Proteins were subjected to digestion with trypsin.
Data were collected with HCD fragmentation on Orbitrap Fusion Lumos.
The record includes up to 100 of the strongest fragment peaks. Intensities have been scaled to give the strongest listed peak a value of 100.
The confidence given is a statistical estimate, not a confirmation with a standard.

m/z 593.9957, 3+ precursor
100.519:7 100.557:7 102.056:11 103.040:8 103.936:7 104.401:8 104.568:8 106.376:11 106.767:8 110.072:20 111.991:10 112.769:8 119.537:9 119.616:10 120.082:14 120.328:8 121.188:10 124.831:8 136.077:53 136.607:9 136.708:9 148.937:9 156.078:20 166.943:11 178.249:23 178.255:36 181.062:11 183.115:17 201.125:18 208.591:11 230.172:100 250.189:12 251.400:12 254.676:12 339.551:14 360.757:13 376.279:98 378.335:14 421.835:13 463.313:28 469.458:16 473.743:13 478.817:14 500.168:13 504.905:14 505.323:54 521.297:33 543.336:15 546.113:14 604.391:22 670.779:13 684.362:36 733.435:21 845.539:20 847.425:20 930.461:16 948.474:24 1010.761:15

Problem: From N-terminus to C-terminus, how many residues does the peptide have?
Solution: Number of residues: 10.

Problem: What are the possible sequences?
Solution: (tmt)-QYYYTVEVEK(tmt), 99%

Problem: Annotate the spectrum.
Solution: 102.056 is imm. E, 136.077 is imm. Y, 230.172 is whole tag, 376.279 is y1, 505.323 is y2, 521.297 is b2, 604.391 is y3, 684.362 is b3, 733.435 is y4, 847.425 is b4, 930.461 is b5-H2O, 948.474 is b5

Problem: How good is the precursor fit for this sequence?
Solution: We calculate m/z 593.9905, so the error is +8.8 ppm.

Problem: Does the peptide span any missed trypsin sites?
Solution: No missed sites.

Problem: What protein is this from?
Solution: Uncharacterized protein (Dhaf_3212, B8G1H9), residues 136 to 145.